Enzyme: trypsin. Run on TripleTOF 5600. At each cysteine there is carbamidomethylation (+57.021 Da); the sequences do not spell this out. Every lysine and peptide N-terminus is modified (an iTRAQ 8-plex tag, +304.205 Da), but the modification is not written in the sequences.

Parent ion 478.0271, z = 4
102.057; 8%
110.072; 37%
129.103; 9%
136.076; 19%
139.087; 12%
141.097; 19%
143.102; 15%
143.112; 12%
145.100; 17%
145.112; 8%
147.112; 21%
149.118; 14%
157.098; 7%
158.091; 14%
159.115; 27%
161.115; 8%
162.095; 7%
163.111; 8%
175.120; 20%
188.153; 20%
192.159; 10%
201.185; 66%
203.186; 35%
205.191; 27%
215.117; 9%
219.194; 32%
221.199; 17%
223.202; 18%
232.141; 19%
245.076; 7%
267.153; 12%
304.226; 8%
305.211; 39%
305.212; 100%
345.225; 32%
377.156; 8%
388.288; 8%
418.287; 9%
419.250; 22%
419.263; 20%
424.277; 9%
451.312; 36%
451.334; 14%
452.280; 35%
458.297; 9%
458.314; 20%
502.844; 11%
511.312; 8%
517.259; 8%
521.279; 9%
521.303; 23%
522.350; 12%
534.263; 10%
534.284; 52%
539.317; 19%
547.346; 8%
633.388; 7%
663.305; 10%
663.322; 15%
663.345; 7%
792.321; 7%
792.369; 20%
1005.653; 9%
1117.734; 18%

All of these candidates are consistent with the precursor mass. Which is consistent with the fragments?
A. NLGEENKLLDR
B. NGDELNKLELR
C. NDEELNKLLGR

Option C.

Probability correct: 0.99
Identified fragments: 305.212 -> intact tag; 534.284 -> b2; 345.225 -> y3; 419.250 -> b1; 792.369 -> b4; 458.314 -> y4; 175.120 -> y1; 232.141 -> y2; 1117.734 -> y7; 663.322 -> b3; 158.091 -> y1-NH3; 215.117 -> y2-NH3; 517.259 -> b2-NH3